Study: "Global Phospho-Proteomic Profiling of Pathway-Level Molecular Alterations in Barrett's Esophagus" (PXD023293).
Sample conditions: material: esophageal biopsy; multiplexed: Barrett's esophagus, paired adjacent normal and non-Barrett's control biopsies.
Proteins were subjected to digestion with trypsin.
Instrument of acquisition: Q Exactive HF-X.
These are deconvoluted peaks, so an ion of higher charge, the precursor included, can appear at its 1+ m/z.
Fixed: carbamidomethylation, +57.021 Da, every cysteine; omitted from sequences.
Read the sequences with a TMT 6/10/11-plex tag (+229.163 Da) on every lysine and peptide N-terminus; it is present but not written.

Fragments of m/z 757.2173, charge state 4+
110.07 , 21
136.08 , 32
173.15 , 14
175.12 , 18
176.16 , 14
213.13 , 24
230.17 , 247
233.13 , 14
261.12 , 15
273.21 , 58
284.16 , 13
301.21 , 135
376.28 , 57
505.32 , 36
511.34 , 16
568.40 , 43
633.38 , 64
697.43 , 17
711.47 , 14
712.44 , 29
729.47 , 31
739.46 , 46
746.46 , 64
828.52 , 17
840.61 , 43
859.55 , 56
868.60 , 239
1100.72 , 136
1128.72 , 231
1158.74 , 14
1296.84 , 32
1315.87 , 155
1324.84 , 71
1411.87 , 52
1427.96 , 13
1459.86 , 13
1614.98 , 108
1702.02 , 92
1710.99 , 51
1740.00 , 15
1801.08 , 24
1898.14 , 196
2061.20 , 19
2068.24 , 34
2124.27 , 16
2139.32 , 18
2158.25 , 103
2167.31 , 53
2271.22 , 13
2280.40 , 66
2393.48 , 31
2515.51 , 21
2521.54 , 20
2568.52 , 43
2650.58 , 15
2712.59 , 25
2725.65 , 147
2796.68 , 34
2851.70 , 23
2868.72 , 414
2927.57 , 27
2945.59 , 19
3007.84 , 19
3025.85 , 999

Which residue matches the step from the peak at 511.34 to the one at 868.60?
Gap: 357.26 | Match: lysine (K) with a TMT 6/10/11-plex tag | Residue mass: 357.26

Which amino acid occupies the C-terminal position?
Lysine (K).

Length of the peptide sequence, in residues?
Residues: 19.

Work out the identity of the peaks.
{"376.28": "y1 +K", "505.32": "y2 +E", "633.38": "y3 +Q", "746.46": "y4 +I", "859.55": "y5 +L", "1315.87": "y7 +KV", "1614.98": "y10 +PSD", "1702.02": "y11 +S", "1801.08": "y12 +V", "1898.14": "y13 +P", "2061.20": "y14 +Y", "2158.25": "y15 +P", "2515.51": "y16 +K", "2725.65": "y18 +PL", "301.21": "b1 +A", "511.34": "b3 +PL", "868.60": "b4 +K", "1128.72": "b6 +PY", "1324.84": "b8 +PV", "1411.87": "b9 +S", "1710.99": "b12 +PSD", "2068.24": "b13 +K", "2167.31": "b14 +V", "2280.40": "b15 +L", "2393.48": "b16 +I", "2521.54": "b17 +Q", "2650.58": "b18 +E", "697.43": "b9-H2O 2+", "273.21": "a1", "840.61": "a4", "1100.72": "a6", "1296.84": "a8", "2139.32": "a14", "3025.85": "prec", "233.13": "PY-CO internal", "261.12": "PY internal", "284.16": "PVS internal", "568.40": "PLK internal", "828.52": "PLKPY internal", "136.08": "imm(Y)", "230.17": "cleaved tag"}

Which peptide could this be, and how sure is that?
APLKPYPVSPSDKVLIQEK
Estimated probability: 99%
Other contenders: -

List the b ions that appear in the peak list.
b1, b3, b4, b6, b8, b9, b12, b13, b14, b15, b16, b17 and b18.

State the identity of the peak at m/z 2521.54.
The peak at m/z 2521.54 is b17: the first 17 residues (APLKPYPVSPSDKVLIQ), charge 1+.

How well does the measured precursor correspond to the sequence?
Calculation gives m/z 757.2172, hence an error of +0.1 ppm.

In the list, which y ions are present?
y1, y2, y3, y4, y5, y7, y10, y11, y12, y13, y14, y15, y16 and y18.